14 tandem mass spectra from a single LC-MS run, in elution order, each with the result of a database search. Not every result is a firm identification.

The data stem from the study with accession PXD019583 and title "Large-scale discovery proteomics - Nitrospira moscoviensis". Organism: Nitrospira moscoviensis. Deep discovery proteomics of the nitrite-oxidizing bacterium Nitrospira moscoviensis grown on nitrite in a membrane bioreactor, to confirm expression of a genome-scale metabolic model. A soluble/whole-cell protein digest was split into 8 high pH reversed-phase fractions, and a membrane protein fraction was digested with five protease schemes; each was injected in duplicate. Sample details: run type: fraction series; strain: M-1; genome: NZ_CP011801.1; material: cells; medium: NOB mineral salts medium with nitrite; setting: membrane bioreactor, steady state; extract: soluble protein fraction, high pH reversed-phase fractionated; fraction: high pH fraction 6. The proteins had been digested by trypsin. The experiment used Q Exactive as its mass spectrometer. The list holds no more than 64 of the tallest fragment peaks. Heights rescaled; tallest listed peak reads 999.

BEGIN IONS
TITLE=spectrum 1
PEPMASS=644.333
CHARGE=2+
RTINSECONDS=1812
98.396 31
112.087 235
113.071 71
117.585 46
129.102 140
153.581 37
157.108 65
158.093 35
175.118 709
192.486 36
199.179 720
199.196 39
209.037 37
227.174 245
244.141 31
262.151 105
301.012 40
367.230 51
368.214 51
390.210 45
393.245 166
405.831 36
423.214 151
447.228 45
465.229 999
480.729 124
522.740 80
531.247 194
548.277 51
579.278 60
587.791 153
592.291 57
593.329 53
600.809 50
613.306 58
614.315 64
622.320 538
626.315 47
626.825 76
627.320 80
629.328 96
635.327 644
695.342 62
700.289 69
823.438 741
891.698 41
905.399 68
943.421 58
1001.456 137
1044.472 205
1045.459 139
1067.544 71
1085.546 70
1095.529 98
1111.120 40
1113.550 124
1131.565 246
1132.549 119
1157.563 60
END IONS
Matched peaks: {"y1": 175.118, "y2": 262.151, "y3": 390.210, "y4": 447.228, "y5": 548.277, "y6": 695.342, "y7": 823.438, "y8(2+)": 480.729, "y9(2+)": 531.247, "y10(2+)": 587.791, "b2": 227.174, "b4": 465.229, "b5": 593.329, "b10": 1113.550, "y1-H2O": 157.108, "y1-NH3": 158.093, "y2-H2O": 244.141, "y8-NH3": 943.421, "y9-NH3": 1044.472, "y9-NH3(2+)": 522.740, "y10-NH3": 1157.563, "y10-NH3(2+)": 579.278, "b10-H2O": 1095.529, "a2": 199.179, "p-H2O(2+)": 635.327, "Imm-R-NH3": 112.087}
Putative peptide: IITDKFTGQSR + a sodium ion in place of a proton (+21.982 Da) (site open) (fairly confident, 90%)

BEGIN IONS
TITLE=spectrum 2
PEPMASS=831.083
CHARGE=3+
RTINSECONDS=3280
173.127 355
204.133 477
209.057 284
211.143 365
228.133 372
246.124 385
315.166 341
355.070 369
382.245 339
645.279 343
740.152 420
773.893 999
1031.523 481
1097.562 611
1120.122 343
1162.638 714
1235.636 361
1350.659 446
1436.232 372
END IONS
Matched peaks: {"y2": 204.133, "y10": 1162.638, "b3": 228.133, "b4": 315.166}
Putative peptide: AGVSIC[Carbamidomethyl]IDN[Deamidated]M[Oxidation]HIPTKKEDFIGK picked at isotope +1 (tentative, 40%); AGVSIC[Carbamidomethyl]IDNM[Oxidation]HIPTKKEDFIGK picked at isotope +2 (doubtful, 20%); none of these (tentative, 40%)
Either deamidation, or the instrument picked a heavier isotope.

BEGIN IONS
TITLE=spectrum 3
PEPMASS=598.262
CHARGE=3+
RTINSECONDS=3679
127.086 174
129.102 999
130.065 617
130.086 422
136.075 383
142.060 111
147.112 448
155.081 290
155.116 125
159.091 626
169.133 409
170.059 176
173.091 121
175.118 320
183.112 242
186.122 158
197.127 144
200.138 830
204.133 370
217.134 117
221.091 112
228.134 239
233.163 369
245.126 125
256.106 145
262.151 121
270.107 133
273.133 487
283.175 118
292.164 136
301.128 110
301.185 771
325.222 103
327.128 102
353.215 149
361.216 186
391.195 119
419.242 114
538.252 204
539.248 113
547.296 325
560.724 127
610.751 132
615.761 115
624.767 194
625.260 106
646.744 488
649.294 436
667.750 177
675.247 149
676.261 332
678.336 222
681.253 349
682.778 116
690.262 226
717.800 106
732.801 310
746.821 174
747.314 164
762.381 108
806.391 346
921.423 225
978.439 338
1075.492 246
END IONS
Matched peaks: {"y1": 147.112, "y2": 204.133, "y3": 301.185, "y11(2+)": 624.767, "b2": 301.128, "b10(2+)": 646.744, "b11(2+)": 690.262, "y1-H2O": 129.102, "y1-NH3": 130.086, "y2-H2O": 186.122, "y3-H2O": 283.175, "y11-H2O(2+)": 615.761, "b11-H2O(2+)": 681.253, "a2": 273.133, "Imm-W": 159.091}
Putative peptide: NWLMPMHQTDSLPGK, carrying a calcium ion in place of two protons (+37.947 Da) at an undetermined site (fairly confident, 90%)

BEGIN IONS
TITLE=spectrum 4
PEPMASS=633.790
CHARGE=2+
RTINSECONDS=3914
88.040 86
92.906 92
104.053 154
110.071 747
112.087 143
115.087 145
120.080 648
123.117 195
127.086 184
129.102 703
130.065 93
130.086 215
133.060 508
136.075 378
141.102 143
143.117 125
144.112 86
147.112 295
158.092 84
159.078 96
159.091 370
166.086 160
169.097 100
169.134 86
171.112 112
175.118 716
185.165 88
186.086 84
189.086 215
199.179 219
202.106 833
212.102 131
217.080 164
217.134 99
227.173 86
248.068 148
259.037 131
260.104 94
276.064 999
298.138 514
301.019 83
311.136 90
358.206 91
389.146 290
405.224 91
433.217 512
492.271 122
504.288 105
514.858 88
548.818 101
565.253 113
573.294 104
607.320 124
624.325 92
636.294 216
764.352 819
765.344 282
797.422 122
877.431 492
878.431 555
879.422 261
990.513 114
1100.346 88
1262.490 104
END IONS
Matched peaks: {"y1": 175.118, "y5": 565.253, "y6": 636.294, "y8": 764.352, "y9": 877.431, "y10": 990.513, "b2": 276.064, "b3": 389.146, "y1-NH3": 158.092, "a1": 88.040, "a2": 248.068, "AGM internal": 260.104, "Imm-M": 104.053, "Imm-R-NH3": 112.087, "y9 isotope": 878.431}
Putative peptide: DC[Carbamidomethyl]LLGAAGMMAR picked at isotope +1 (confident, 99%)
Mods: carbamidomethylation on C2
Formula: C50H88N16O16S3
Protein match: Cobyrinate a,c-diamide synthase (cbiA, A0A0K2GBA6)

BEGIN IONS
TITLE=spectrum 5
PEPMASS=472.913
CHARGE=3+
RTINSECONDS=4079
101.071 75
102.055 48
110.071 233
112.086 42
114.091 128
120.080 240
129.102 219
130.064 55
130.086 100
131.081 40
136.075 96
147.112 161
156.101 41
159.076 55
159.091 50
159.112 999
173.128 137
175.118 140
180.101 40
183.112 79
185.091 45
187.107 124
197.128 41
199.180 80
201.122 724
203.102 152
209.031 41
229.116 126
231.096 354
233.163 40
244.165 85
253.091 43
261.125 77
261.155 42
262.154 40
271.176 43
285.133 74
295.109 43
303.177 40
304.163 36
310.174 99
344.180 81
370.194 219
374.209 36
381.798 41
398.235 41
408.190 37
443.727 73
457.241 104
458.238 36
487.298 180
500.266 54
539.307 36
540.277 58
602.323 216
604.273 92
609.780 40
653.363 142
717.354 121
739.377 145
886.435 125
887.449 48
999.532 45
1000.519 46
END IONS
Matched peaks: {"y1": 175.118, "y2": 303.177, "y3": 374.209, "y4": 487.298, "y5": 602.323, "y6": 739.377, "y6(2+)": 370.194, "y7(2+)": 443.727, "y8": 999.532, "y8(2+)": 500.266, "b2": 187.107, "a2": 159.112, "TEL internal": 344.180, "Imm-Q": 101.071, "Imm-E": 102.055, "Imm-H": 110.071, "Imm-R-NH3": 112.086, "Imm-F": 120.080}
Putative peptide: SVTELFHDLAQR picked at isotope +1 (confident, 99%)
Mods: none
Formula: C62H98N18O20
Protein match: HyfR-type DNA-binding transcriptional activator (Modular protein) (NITMOv2_0435, A0A0K2G7B6)

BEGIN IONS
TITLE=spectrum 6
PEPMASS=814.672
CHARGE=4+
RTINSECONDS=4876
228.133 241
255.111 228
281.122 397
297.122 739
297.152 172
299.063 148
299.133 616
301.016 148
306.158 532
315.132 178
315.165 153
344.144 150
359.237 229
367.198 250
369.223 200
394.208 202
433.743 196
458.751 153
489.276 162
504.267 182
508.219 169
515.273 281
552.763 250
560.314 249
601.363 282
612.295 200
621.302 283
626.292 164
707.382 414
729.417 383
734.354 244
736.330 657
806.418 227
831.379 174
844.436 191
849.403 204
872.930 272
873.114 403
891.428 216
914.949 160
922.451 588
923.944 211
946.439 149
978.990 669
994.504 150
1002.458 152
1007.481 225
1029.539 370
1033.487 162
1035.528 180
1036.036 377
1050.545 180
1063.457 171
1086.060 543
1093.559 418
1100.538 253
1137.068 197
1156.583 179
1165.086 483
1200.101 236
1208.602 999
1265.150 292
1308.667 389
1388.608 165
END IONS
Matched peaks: {"y3": 359.237, "y5": 601.363, "y6": 729.417, "y7(2+)": 433.743, "y8": 1029.539, "y8(2+)": 515.273, "y14(2+)": 872.930, "y15(2+)": 922.451, "y16(2+)": 978.990, "y17(2+)": 1035.528, "y18(2+)": 1086.060, "y20(2+)": 1165.086, "y21(2+)": 1208.602, "y22(2+)": 1265.150, "y23(2+)": 1308.667, "b3": 228.133, "y20-NH3(2+)": 1156.583, "y21-NH3(2+)": 1200.101, "PNS-H2O internal": 281.122, "NSL-H2O internal": 297.152, "PNS internal": 299.133, "NSL internal": 315.165, "y17(2+) isotope": 1036.036}
Putative peptide: GVAPNSLSLSGTTLLVSNRNEDYHQLEALR picked at isotope +1 (fairly confident, 95%)
Mods: none
Formula: C139H228N42O48
Protein match: 6-phosphogluconolactonase (NITMOv2_0099, A0A0K2GJN2)

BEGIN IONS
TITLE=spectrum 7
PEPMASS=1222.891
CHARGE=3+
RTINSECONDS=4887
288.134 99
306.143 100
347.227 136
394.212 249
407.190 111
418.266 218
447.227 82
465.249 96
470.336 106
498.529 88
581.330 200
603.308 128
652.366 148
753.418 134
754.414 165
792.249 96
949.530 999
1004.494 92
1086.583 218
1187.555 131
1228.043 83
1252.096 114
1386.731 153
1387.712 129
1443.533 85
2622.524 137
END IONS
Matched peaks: {"y3": 347.227, "y4": 418.266, "y5": 581.330, "y6": 652.366, "y7": 753.418, "y9": 949.530, "y10": 1086.583, "y22(2+)": 1187.555, "b3": 394.212, "b4": 465.249, "FAS-H2O internal": 288.134, "FAS internal": 306.143, "TAYA internal": 407.190}
Putative peptide: FVFASSC[Carbamidomethyl]SNYGAAGNQMQTEEGELHPVTAYAISK picked at isotope +2 (leaning, 80%); FVFASSC[Carbamidomethyl]SNYGAAGN[Deamidated]QMQTEEGELHPVTAYAISK picked at isotope +1 (doubtful, 5%); none of these (doubtful, 15%)
Either deamidation, or the instrument picked a heavier isotope.
Protein match: NAD-dependent epimerase/dehydratase (NITMOv2_3409, A0A0K2GFS2)

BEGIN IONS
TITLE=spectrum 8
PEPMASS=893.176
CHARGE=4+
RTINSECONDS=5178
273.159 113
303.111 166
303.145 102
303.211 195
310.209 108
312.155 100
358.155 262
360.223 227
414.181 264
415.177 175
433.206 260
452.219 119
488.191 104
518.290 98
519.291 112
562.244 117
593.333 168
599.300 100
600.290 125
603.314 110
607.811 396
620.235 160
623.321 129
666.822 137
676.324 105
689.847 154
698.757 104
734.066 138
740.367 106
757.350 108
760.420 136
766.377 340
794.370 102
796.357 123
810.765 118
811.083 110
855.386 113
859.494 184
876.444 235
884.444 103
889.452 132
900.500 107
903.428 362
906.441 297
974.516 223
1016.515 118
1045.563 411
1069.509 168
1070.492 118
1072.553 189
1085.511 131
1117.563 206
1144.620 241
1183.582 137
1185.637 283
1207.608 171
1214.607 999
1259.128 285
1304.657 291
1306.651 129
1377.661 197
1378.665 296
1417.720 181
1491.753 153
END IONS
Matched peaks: {"y2": 303.211, "y4": 519.291, "y6": 760.420, "y7": 859.494, "y8": 974.516, "y9": 1045.563, "y10": 1144.620, "y11": 1304.657, "y12": 1417.720, "y22(2+)": 1259.128, "b4": 303.111, "y19-H2O(2+)": 1117.563, "b7-H2O": 620.235, "EEGV internal": 415.177}
Putative peptide: GMGGMGFPGMQPPAREEGVTYLC[Carbamidomethyl]VADVQITDRK picked at isotope +2 (fairly confident, 90%)
Mods: carbamidomethylation on C23
Formula: C152H243N43O48S4
Protein match: Putative Lipoprotein, TraT related (NITMOv2_4832, A0A0K2GJR9)

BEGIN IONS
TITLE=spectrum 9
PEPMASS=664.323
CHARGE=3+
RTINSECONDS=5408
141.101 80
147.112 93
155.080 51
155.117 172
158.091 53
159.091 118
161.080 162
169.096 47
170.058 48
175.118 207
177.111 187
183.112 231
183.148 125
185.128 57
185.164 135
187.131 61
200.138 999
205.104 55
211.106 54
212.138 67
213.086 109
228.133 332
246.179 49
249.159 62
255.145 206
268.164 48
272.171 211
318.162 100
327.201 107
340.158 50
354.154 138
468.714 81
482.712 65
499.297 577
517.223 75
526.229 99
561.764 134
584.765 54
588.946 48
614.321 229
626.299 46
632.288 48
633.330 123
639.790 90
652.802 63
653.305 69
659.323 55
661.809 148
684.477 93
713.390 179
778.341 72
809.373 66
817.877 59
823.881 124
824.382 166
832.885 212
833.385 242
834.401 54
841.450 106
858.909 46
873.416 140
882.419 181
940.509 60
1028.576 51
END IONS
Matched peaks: {"y1": 175.118, "y2": 272.171, "y5": 499.297, "y6": 614.321, "y7": 713.390, "y8": 841.450, "y9": 940.509, "y16(2+)": 832.885, "y17(2+)": 882.419, "b2": 228.133, "b3": 327.201, "b8": 778.341, "y1-NH3": 158.091, "y2-NH3": 255.145, "y16-H2O(2+)": 823.881, "y17-H2O(2+)": 873.416, "b2-NH3": 211.106, "a2": 200.138, "AVP internal": 268.164, "Imm-W": 159.091, "y16-H2O(2+) isotope": 824.382, "y16(2+) isotope": 833.385}
Putative peptide: NLVGGIDAWSVQVDGAVPR + a calcium ion in place of two protons (+37.947 Da) (site open) (fairly confident, 90%)
Protein match: Putative Thiosulfate sulfurtransferase GlpE (NITMOv2_4164, A0A0K2GI61)

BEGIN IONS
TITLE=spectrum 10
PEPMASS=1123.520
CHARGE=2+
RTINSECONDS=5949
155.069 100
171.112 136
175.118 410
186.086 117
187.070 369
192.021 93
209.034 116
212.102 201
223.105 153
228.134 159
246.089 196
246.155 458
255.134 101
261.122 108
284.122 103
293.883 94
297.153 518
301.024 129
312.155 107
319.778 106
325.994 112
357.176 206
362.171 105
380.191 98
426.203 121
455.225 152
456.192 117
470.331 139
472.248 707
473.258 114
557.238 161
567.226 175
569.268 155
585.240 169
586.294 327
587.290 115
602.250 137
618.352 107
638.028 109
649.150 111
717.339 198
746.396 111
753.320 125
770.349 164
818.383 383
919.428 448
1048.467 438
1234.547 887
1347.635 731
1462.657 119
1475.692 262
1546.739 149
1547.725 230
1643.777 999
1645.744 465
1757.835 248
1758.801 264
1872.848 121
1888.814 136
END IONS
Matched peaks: {"y1": 175.118, "y2": 246.155, "y4": 472.248, "y5": 586.294, "y6": 717.339, "y7": 818.383, "y8": 919.428, "y9": 1048.467, "y10": 1234.547, "y11": 1347.635, "y12": 1475.692, "y13": 1546.739, "y14": 1643.777, "y15": 1757.835, "b2": 171.112, "b3": 228.134, "b4": 357.176, "b6": 602.250, "b8": 770.349, "y4-NH3": 455.225, "y5-NH3": 569.268, "b6-NH3": 585.240, "b8-NH3": 753.320, "GE internal": 187.070, "NP internal": 212.102, "MN internal": 246.089, "PAQ internal": 297.153}
Putative peptide: GLGEMNPAQLWETTMNPEAR picked at isotope +1 (confident, 99%)
Mods: none
Formula: C95H149N27O32S2
Protein match: DNA gyrase subunit B (gyrB, A0A0K2G792)

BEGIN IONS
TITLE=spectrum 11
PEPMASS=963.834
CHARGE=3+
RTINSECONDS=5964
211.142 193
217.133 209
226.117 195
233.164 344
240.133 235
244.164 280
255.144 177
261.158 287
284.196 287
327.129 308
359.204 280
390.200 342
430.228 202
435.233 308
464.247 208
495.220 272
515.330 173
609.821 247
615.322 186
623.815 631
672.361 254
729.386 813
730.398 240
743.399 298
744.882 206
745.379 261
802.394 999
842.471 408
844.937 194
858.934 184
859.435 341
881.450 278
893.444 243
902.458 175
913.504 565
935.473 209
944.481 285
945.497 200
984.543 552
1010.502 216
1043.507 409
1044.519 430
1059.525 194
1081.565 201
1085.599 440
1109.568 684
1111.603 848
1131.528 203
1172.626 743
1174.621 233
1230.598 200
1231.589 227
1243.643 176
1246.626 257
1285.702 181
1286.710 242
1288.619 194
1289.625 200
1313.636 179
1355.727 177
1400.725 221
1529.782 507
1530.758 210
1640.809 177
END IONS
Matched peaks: {"y3": 359.204, "y6": 672.361, "y7": 729.386, "y8": 842.471, "y9": 913.504, "y10": 984.543, "y11": 1085.599, "y12": 1172.626, "y13": 1285.702, "y14": 1400.725, "y15": 1529.782, "b9": 1010.502, "b10": 1109.568, "b11": 1246.626, "b11(2+)": 623.815, "b13(2+)": 744.882, "b14(2+)": 802.394, "b15(2+)": 858.934, "b16(2+)": 902.458, "y2-NH3": 255.144, "y17-H2O(2+)": 881.450, "b16-H2O(2+)": 893.444, "PI internal": 211.142, "HIED internal": 495.220, "b13(2+) isotope": 745.379, "b15(2+) isotope": 859.435, "y13 isotope": 1286.710}
Putative peptide: SDGTPWRPIVHIEDISTAAIGALESPR picked at isotope +1 (confident, 99%)
Mods: none
Formula: C127H202N36O41
Protein match: NAD-dependent epimerase/dehydratase (NITMOv2_3409, A0A0K2GFS2)

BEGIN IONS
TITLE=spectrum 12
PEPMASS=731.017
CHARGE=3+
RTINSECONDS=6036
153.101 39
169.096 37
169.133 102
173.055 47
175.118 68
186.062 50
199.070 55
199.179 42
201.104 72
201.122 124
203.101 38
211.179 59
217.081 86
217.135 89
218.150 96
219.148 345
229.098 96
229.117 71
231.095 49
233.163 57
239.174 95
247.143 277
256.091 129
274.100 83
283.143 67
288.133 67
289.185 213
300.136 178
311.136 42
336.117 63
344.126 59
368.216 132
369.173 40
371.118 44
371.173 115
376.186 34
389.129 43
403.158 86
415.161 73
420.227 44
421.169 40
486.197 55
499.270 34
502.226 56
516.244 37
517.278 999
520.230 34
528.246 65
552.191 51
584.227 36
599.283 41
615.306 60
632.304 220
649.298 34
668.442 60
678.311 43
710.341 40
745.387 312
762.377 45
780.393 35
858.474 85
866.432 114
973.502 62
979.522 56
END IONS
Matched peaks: {"y2": 218.150, "y3": 289.185, "y4": 420.227, "y5": 517.278, "y6": 632.304, "y7": 745.387, "y8": 858.474, "y9": 973.502, "b2": 247.143, "b7": 780.393, "y2-NH3": 201.122, "b6-H2O": 615.306, "b7-H2O": 762.377, "a2": 219.148, "DG internal": 173.055, "DT-H2O internal": 199.070, "PM-CO internal": 201.104, "DT internal": 217.081, "PM internal": 229.098, "ID internal": 229.117, "DGT-H2O internal": 256.091, "DGT internal": 274.100, "FY-CO internal": 283.143, "PMA internal": 300.136, "FY internal": 311.136, "YGD internal": 336.117, "DPM internal": 344.126, "PMAA internal": 371.173, "FID internal": 376.186, "GDTD internal": 389.129, "DPMA internal": 415.161, "DGTF internal": 421.169}
Putative peptide: VFIDGTFYGDTDILDPMAAK picked at isotope +2 (confident, 99%)
Mods: none
Formula: C100H149N21O32S
Protein match: Glutaredoxin (grxD, A0A0K2GHQ0)

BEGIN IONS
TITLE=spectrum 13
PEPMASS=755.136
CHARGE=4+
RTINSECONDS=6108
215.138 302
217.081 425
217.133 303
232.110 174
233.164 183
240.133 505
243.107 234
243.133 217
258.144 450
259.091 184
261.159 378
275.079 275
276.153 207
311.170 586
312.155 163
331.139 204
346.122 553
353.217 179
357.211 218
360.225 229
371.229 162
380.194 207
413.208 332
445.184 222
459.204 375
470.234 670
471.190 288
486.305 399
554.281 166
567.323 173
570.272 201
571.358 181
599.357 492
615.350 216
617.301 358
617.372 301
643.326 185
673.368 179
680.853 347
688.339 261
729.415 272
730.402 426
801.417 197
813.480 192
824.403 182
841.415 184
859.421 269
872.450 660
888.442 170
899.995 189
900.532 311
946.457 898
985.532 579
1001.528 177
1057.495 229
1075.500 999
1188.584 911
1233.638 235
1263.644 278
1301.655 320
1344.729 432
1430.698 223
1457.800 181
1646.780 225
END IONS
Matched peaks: {"y2": 276.153, "y3": 413.208, "y4": 470.234, "y5": 617.301, "y7": 859.421, "y8": 946.457, "y9": 1075.500, "y10": 1188.584, "y11": 1301.655, "y12": 1430.698, "y14": 1646.780, "b2": 258.144, "b3": 371.229, "b5": 617.372, "b7": 813.480, "b13": 1457.800, "y7-H2O": 841.415, "y9-H2O": 1057.495, "b2-H2O": 240.133, "b3-H2O": 353.217, "b5-H2O": 599.357, "EL-CO internal": 215.138, "SE internal": 217.081, "LF-CO internal": 233.164, "EL internal": 243.133, "EE internal": 259.091, "LF internal": 261.159, "NC[Carbamidomethyl] internal": 275.079, "PVN internal": 311.170, "C[Carbamidomethyl]VA internal": 331.139, "SEE internal": 346.122, "LFV internal": 360.225, "NC[Carbamidomethyl]VA internal": 445.184, "LSEE internal": 459.204, "PVNC[Carbamidomethyl]V internal": 570.272}
Putative peptide: EKLFVPVNC[Carbamidomethyl]VALSEELLESELFGHEK picked at isotope +1 (confident, 98%)
Mods: carbamidomethylation on C9
Formula: C136H214N32O43S
Protein match: Acetoacetate metabolism regulatory protein AtoC (atoC, A0A0K2GID8)

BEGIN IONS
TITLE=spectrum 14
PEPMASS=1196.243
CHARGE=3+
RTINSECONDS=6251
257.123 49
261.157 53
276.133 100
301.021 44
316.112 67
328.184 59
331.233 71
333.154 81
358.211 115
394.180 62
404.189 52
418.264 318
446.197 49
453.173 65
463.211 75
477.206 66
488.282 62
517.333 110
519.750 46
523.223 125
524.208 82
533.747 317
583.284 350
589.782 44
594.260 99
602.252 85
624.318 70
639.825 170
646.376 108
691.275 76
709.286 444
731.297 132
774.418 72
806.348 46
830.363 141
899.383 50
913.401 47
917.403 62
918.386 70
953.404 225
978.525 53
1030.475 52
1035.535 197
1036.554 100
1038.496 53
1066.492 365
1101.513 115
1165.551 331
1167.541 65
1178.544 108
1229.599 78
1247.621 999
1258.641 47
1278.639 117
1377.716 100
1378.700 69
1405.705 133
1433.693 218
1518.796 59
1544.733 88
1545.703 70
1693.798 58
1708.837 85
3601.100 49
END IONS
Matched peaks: {"y3": 331.233, "y4": 418.264, "y5": 517.333, "y6": 646.376, "y9": 978.525, "y10": 1035.535, "y12": 1247.621, "y12(2+)": 624.318, "y13": 1433.693, "y15": 1708.837, "b3": 257.123, "b4": 394.180, "b5": 523.223, "b6": 594.260, "b7": 709.286, "b8": 806.348, "b9": 953.404, "b9(2+)": 477.206, "b10": 1066.492, "b10(2+)": 533.747, "b11": 1165.551, "b11(2+)": 583.284, "b12": 1278.639, "b12(2+)": 639.825, "b13": 1377.716, "y12-H2O": 1229.599, "y14-NH3": 1544.733, "y19-H2O(2+)": 1038.496, "b7-H2O": 691.275, "FI internal": 261.157, "QF internal": 276.133, "EAD internal": 316.112, "LVD internal": 328.184, "GQF internal": 333.154, "PFI internal": 358.211, "QFQ internal": 404.189, "HEAD internal": 453.173, "PDGGFQ internal": 602.252}
Putative peptide: GQAHEADPFIVLVDEAGQFQWPDGGFQEVSLAK picked at isotope +1 (confident, 98%)
Mods: none
Formula: C163H237N41O51
Protein match: Uncharacterized protein (NITMOv2_1924, A0A0K2GBL6)